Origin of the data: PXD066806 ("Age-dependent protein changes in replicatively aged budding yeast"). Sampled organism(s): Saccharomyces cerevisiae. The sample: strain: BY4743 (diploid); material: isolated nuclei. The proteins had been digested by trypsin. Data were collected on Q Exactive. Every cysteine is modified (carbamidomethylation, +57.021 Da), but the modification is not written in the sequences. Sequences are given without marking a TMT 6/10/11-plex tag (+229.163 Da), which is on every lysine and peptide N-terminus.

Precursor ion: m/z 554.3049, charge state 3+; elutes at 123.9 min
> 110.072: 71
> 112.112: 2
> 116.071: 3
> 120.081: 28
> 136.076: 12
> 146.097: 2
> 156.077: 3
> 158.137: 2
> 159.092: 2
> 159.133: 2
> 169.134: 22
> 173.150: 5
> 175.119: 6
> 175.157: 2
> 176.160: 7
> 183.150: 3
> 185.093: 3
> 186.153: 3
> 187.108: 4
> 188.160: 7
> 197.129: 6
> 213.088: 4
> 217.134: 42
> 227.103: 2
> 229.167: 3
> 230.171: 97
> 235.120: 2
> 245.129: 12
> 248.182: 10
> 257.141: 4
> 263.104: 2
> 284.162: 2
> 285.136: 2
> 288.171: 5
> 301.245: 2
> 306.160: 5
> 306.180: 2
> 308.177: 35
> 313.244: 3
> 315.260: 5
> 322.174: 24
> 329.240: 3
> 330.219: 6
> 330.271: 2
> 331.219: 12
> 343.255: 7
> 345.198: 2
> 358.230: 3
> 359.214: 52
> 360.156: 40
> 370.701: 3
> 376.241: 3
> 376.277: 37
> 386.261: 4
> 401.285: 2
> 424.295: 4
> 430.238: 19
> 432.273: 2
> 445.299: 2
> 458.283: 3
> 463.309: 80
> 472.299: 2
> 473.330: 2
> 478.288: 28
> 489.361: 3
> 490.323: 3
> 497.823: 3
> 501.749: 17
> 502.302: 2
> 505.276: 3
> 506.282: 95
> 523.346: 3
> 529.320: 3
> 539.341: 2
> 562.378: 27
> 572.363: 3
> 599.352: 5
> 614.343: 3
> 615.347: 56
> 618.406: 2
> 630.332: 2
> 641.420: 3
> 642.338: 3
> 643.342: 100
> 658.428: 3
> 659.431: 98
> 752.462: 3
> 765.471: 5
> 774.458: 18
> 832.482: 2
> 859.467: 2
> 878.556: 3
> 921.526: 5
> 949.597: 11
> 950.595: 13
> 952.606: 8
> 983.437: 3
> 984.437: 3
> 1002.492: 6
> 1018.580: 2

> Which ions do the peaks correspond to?
y1 376.28
y2 463.31
y3 562.38
y4 659.43
y4++ 330.22
y5 774.46
y6 921.53
y7 1018.58
b1 359.21
b2 506.28
b3 643.34
b3++ 322.17
b4++ 370.70
b6 1002.49
b6++ 501.75
y2-H2O 445.30
y4-H2O 641.42
a1 331.22
a2 478.29
a3 615.35
int PV-CO 169.13
int DP-CO 185.09
int VS 187.11
int PV 197.13
int DP 213.09
int PF-CO 217.13
int HP 235.12
int PF 245.13
int FH-CO 257.14
int FD 263.10
int PVS 284.16
int FH 285.14
int PFD 360.16
imm(H) 110.07
imm(F) 120.08
cleaved tag 230.17

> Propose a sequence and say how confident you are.
EFHPFDPVSK, almost certain, 99%

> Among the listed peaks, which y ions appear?
y1, y2, y3, y4, y5, y6 and y7.

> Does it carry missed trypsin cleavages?
The peptide contains none.